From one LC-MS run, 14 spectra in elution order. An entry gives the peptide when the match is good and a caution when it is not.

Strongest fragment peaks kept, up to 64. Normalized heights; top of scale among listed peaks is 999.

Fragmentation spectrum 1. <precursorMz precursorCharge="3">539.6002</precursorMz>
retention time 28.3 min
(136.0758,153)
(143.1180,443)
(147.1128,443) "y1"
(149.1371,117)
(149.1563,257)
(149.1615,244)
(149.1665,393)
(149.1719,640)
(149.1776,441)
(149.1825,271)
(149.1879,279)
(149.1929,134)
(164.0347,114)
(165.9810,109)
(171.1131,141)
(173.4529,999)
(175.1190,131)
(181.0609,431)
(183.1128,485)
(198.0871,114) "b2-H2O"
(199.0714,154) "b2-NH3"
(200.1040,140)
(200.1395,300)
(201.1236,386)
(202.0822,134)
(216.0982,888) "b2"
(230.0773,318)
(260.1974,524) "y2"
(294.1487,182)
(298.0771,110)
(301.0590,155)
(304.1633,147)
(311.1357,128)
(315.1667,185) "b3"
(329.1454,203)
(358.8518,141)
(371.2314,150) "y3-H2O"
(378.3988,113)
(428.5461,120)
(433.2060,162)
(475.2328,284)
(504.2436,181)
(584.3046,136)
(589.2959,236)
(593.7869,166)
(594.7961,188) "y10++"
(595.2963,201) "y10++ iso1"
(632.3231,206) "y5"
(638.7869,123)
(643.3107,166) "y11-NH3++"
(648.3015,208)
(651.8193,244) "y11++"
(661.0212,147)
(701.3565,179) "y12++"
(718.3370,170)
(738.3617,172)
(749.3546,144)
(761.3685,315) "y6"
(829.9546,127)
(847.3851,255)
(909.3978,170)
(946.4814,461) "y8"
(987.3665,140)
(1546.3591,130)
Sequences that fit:
#1 SQVNNQGKEN[Deamidated]QELK: 85%
#2 SQVNNQGKENQ[Deamidated]ELK: 10%
Explained intensity: 28%; Protein match: Hep/Hag repeat protein (HMPREF0397_0591, D5RBK6); Taxon: Fusobacterium nucleatum

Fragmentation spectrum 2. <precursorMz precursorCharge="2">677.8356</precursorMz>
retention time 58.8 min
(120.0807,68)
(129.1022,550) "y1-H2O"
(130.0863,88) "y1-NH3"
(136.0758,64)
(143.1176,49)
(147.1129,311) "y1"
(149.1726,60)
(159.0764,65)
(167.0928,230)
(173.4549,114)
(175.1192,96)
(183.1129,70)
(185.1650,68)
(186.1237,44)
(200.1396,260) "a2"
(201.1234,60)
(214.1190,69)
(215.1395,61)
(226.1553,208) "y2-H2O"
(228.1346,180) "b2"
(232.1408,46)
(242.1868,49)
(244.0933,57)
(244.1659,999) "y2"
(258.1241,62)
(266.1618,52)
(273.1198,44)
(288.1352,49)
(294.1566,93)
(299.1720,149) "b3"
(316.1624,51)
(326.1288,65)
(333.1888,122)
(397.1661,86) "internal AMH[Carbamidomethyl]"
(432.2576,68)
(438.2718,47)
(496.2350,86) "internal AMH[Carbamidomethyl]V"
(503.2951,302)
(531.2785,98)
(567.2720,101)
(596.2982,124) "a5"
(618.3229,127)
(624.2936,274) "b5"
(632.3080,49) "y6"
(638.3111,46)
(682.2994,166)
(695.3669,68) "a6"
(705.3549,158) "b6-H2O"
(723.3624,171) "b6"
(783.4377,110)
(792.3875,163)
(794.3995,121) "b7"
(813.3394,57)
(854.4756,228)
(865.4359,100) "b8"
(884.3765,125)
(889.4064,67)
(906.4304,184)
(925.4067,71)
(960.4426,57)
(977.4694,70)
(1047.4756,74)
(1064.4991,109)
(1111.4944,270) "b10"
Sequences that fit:
#1 NIAMH[Carbamidomethyl]VAAMDPK: 70%
#2 NIAM[Carbamidomethyl]HVAAMDPK: 5%

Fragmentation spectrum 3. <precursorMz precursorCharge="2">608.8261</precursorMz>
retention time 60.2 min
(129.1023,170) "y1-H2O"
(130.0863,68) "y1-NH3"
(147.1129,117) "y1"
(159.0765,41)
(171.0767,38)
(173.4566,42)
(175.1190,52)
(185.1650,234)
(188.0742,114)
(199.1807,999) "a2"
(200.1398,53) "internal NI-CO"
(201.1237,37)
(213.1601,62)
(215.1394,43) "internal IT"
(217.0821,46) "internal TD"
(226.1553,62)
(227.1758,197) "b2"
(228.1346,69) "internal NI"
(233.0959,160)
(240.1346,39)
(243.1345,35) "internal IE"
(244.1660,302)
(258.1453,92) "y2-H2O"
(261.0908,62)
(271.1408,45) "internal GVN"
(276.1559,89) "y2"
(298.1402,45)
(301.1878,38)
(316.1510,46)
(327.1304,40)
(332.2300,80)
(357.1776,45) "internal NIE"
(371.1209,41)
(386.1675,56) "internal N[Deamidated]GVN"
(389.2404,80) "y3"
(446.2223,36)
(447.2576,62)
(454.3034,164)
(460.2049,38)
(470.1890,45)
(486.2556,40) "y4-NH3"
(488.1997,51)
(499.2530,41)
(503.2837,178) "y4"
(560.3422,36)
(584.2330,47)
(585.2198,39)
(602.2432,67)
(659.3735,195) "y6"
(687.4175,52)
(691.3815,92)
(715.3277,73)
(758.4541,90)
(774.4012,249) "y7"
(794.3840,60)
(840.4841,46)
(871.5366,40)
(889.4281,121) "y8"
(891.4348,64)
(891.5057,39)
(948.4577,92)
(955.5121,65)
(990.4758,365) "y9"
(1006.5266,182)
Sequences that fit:
#1 LITDN[Deamidated]GVNIEK: 99%
Explained intensity: 52%; Protein match: Signal peptide peptidase SppA, 67K type (sppA, D5REW1); Taxon: Fusobacterium nucleatum

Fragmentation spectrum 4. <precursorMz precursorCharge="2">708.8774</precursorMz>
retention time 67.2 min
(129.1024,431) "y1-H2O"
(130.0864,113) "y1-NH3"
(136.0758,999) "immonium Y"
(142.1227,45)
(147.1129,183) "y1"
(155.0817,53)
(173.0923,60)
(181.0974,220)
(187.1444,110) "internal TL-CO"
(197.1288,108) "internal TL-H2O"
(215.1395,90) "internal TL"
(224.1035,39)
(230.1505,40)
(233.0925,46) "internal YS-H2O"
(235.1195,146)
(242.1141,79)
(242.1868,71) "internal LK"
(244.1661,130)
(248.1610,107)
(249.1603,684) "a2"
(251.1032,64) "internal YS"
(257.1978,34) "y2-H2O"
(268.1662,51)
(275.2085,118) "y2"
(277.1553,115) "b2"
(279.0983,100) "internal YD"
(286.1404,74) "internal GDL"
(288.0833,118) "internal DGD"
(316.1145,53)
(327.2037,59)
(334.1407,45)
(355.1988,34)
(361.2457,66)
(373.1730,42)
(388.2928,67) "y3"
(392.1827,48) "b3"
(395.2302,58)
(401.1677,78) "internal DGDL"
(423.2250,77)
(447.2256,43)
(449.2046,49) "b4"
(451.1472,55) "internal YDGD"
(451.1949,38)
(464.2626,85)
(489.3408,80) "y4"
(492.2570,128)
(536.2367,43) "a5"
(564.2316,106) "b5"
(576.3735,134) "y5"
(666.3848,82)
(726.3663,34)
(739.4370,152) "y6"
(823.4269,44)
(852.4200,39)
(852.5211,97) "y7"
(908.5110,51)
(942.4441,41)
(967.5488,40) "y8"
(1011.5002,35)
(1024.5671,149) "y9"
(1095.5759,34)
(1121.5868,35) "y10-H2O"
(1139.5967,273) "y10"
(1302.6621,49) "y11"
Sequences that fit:
#1 LYDGDLYSTLKK via the M+1 peak: 99%
Explained intensity: 71%; Protein match: Glutamine--fructose-6-phosphate aminotransferase [isomerizing] (glmS, Q8RG65); Taxon: Fusobacterium nucleatum

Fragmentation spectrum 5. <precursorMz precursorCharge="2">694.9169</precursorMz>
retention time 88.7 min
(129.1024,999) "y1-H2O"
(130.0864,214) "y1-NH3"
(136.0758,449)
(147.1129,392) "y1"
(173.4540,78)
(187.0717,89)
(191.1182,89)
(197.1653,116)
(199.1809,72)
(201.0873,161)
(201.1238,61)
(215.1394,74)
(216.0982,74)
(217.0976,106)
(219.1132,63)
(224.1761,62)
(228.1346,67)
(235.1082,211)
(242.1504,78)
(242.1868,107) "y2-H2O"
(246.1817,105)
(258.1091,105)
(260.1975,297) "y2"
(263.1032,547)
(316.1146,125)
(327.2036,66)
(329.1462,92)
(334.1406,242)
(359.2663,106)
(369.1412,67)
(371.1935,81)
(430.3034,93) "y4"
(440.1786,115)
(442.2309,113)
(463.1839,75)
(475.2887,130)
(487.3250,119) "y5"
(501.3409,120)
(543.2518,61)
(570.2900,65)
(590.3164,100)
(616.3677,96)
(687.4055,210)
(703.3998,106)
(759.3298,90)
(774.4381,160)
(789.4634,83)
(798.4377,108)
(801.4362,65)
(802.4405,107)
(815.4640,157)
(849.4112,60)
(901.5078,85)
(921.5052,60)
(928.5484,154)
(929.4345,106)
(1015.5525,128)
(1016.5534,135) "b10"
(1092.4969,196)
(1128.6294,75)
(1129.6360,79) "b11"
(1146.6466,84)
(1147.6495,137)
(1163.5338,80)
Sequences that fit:
#1 KFNANITLGGLLK: 90%
Explained intensity: 27%; Protein match: DNA 3'-5' helicase (HMPREF3221_00661, A0A133P679); Taxon: Fusobacterium nucleatum

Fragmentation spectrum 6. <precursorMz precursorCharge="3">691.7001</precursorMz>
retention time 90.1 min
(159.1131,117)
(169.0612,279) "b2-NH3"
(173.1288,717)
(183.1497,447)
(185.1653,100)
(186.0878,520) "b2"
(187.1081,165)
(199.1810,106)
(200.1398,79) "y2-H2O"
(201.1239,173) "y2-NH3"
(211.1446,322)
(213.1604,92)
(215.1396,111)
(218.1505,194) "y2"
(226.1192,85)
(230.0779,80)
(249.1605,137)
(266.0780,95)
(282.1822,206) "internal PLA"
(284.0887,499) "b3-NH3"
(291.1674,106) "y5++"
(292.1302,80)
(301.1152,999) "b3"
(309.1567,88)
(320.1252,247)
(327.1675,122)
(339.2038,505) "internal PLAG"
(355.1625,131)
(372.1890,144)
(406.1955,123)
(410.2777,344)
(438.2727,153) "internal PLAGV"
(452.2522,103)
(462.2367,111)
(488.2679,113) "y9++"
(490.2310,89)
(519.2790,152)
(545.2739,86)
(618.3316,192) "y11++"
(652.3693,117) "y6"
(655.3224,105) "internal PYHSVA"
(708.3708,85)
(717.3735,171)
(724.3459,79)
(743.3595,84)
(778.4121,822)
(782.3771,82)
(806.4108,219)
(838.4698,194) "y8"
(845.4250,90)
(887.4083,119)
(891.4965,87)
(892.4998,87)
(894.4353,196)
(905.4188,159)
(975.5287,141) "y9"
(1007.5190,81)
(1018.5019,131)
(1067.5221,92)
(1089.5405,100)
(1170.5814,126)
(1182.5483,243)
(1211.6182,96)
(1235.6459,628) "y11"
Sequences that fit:
#1 GQDVPLAGVPYHSVASYIAK via the M+1 peak: 90%
Explained intensity: 41%; Protein match: DNA mismatch repair protein MutS (mutS, Q8RFK2); Taxon: Fusobacterium nucleatum

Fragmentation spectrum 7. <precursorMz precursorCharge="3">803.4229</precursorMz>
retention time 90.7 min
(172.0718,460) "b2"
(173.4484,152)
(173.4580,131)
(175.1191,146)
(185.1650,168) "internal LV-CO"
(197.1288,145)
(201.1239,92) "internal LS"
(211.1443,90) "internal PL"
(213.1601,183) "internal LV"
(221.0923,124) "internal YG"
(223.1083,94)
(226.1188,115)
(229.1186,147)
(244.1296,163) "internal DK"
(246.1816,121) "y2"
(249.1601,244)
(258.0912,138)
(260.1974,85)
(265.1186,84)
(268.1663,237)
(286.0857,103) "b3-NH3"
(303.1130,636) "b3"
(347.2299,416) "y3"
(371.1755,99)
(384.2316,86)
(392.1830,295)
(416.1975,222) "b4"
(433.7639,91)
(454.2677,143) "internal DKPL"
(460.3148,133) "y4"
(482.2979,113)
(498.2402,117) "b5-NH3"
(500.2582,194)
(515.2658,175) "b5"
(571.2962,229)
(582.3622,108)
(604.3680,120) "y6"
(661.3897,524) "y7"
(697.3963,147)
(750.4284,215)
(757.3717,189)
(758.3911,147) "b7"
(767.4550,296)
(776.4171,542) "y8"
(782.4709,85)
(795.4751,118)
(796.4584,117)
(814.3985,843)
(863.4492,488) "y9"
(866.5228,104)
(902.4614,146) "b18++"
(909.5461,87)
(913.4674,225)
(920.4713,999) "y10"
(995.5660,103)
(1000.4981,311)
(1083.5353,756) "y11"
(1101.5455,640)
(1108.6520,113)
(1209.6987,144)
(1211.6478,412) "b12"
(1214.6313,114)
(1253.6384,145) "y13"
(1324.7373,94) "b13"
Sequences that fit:
#1 GNMLVDKPLSVGIYGSN[Deamidated]GGSITVK via the M+1 peak: 90%
Explained intensity: 53%; Protein match: Outer membrane autotransporter barrel domain protein (HMPREF0397_1639, D5REK4); Taxon: Fusobacterium nucleatum

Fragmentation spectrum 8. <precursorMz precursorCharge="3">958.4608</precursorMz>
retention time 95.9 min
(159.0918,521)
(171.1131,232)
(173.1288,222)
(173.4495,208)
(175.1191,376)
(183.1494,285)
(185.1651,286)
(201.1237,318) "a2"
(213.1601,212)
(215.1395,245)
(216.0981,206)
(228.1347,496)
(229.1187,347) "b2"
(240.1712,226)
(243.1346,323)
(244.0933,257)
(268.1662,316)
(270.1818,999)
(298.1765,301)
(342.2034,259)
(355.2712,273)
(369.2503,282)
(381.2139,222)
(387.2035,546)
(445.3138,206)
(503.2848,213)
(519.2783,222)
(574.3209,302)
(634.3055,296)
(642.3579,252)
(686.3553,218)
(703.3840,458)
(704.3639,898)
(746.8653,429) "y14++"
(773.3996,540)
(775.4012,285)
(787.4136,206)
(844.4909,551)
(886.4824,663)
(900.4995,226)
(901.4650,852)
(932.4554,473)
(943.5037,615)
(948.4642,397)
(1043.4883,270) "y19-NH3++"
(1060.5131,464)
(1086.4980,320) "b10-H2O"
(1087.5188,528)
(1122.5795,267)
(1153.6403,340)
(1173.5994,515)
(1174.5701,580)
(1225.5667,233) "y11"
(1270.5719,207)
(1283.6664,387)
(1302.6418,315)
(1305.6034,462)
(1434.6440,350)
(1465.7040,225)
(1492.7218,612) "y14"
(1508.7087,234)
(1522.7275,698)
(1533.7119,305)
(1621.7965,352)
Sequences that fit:
#1 IDQGLNENGYIYPGLGDC[Carbamidomethyl]GDRIFGTK via the M+1 peak: 55%

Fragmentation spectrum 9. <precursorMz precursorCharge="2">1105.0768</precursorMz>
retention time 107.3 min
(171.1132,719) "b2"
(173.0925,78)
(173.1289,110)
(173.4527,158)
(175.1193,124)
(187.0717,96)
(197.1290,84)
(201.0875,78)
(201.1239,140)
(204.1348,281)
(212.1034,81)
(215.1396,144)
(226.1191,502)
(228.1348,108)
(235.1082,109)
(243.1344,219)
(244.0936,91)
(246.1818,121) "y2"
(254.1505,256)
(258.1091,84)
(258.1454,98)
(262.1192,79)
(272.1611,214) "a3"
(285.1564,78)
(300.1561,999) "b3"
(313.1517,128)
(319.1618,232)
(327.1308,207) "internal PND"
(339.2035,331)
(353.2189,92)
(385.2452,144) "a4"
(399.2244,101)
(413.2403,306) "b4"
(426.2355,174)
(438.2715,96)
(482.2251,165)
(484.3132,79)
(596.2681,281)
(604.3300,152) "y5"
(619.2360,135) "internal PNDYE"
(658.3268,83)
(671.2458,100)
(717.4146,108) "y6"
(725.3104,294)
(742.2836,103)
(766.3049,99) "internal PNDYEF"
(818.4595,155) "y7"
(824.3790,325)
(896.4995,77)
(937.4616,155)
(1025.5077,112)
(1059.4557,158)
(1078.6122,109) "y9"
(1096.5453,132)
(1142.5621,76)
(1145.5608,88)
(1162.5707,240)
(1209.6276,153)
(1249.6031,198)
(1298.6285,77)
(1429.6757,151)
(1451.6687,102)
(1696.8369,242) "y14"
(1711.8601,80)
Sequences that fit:
#1 GLELVPNDYEFLTLKDDVK via the M+1 peak: 99%
Explained intensity: 33%; Protein match: Tetratricopeptide repeat protein (HMPREF0397_1750, D5REW5); Taxon: Fusobacterium nucleatum

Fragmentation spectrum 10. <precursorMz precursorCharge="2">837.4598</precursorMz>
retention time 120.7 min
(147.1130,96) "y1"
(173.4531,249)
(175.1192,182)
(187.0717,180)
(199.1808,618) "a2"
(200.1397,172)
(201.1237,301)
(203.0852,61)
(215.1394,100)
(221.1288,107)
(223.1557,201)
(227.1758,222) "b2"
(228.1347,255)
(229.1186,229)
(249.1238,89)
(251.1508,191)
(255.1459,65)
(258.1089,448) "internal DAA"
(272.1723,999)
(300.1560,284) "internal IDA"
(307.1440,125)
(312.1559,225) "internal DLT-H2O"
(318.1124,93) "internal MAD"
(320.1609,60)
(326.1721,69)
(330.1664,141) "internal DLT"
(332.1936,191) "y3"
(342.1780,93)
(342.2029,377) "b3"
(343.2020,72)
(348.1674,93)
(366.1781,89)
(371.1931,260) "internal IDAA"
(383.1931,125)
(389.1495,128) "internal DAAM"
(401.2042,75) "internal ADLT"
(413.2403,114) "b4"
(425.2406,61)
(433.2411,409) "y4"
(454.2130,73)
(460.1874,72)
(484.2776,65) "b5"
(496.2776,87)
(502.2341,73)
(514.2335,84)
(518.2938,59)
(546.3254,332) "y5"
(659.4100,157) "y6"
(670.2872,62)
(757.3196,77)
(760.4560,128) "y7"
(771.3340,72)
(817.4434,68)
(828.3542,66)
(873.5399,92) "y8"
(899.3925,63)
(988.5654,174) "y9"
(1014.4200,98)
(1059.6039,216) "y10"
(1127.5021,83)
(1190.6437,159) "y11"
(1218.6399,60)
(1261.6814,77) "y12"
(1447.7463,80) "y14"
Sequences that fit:
#1 LIDAAMADLTIITGQK: 99%
Explained intensity: 49%; Protein match: Large ribosomal subunit protein uL5 (rplE, Q8RIG8); Taxon: Fusobacterium nucleatum

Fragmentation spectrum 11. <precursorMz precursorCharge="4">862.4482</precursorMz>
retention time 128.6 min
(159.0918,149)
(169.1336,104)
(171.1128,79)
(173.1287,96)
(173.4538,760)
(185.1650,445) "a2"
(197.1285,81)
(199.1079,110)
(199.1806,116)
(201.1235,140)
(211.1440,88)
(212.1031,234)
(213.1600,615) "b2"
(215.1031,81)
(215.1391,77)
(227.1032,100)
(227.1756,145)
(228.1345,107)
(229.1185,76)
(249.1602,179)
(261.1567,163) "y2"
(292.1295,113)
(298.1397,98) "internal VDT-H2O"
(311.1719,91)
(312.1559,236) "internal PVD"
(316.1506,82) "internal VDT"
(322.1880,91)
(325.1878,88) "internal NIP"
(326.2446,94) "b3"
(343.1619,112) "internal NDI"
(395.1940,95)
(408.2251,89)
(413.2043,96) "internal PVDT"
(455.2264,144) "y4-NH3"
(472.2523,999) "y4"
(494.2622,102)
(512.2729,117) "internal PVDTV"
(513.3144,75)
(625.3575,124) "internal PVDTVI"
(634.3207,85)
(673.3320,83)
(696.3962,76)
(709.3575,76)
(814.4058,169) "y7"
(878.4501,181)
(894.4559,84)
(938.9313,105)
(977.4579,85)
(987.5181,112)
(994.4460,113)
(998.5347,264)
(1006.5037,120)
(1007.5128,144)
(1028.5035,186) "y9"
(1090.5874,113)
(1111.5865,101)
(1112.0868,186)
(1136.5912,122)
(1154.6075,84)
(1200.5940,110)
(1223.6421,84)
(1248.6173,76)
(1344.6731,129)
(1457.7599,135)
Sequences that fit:
#1 IVLPVDTVIASEFKNDIEFSTVDVDNIPNNK via the M+1 peak: 90%
Explained intensity: 38%

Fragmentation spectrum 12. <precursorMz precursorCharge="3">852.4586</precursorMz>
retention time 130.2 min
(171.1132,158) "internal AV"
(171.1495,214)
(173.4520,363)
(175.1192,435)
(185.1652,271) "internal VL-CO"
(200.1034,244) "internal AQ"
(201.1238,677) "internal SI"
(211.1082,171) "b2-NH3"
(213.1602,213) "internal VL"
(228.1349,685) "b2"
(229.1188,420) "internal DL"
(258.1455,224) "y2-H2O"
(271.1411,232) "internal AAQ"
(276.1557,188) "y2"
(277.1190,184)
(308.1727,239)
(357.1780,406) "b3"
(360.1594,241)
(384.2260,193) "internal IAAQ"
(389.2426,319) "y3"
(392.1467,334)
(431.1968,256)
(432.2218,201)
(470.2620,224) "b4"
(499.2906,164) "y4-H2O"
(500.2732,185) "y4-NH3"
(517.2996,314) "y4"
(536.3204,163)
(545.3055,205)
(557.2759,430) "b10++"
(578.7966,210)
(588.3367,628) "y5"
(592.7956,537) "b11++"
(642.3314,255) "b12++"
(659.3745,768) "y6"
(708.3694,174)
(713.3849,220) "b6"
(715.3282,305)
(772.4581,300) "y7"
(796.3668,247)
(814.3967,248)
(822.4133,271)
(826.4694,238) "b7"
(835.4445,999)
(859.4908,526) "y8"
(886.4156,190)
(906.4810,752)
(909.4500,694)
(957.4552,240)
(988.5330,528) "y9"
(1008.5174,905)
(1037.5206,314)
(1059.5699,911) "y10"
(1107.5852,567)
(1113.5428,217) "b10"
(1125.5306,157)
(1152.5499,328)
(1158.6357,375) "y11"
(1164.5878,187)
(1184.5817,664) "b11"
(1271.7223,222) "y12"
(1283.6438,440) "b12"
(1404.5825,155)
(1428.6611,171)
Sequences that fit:
#1 VQEIKDLN[Deamidated]GDAVLVAESIAAQIEK via the M+1 peak: 90%
Explained intensity: 56%; Protein match: Small ribosomal subunit protein uS3 (rpsC, Q8RIG1); Taxon: Fusobacterium nucleatum

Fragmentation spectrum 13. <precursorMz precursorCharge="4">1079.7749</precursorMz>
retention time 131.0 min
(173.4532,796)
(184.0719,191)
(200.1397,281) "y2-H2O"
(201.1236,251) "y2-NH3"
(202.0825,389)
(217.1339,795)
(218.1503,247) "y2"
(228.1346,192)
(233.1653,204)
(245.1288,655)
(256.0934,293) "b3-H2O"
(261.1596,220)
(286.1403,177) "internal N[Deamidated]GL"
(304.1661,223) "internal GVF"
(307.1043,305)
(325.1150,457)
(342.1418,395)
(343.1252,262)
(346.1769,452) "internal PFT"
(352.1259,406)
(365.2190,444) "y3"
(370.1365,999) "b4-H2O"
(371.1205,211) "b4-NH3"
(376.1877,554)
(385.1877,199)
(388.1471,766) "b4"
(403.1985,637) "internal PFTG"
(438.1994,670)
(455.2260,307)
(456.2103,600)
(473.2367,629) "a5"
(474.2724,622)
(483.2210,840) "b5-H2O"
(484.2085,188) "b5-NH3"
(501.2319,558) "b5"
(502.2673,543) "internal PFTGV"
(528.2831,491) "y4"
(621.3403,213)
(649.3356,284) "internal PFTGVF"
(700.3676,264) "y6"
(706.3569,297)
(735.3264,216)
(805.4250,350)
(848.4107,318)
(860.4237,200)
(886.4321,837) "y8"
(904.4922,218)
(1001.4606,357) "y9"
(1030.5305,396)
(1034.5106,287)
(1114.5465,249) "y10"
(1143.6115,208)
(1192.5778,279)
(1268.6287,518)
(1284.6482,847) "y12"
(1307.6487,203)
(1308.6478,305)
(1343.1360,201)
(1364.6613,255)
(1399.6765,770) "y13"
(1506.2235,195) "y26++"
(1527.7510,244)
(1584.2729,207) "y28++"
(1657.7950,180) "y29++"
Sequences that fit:
#1 EGSNIPFTGVFGVVIDDKIESYEEYKN[Deamidated]GLLDGETAYFAK: 90%
Explained intensity: 49%; Protein match: MORN repeat protein (HMPREF0397_0542, D5RBF7); Taxon: Fusobacterium nucleatum

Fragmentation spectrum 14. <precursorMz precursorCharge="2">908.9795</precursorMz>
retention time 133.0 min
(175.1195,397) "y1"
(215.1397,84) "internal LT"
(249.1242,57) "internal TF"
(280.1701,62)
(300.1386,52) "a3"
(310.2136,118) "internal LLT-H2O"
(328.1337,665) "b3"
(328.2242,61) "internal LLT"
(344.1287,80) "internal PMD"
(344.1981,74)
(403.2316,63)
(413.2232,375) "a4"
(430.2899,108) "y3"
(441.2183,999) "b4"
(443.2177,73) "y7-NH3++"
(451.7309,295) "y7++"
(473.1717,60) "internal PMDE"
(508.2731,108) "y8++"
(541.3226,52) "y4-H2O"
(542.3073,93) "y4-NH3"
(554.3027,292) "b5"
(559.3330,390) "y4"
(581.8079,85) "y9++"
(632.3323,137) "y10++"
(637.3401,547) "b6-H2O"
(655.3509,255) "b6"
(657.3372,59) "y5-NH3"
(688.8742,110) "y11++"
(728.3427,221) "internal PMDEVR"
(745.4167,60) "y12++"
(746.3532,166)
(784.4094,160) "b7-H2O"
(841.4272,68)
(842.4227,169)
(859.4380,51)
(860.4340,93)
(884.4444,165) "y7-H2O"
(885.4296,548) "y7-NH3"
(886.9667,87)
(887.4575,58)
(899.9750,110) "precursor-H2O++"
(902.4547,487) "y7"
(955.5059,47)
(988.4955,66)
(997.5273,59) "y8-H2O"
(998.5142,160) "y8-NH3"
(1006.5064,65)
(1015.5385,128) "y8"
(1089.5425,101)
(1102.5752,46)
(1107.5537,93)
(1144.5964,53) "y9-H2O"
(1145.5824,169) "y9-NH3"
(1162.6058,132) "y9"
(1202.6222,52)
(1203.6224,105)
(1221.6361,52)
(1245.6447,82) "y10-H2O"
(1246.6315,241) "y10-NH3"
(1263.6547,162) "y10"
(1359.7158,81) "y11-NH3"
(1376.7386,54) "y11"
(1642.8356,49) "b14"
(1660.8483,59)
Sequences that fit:
#1 C[Pyro-carbamidomethyl]LALLTFLPMDEVRR: 70%

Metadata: The biological material was derived from Fusobacterium nucleatum subsp. nucleatum ATCC 23726. Sample conditions: strain: ATCC 23726; material: cells; genome: NZ_CP028109.1. Proteins were subjected to digestion with trypsin. Precursors were fragmented using HCD; instrument: Orbitrap Fusion.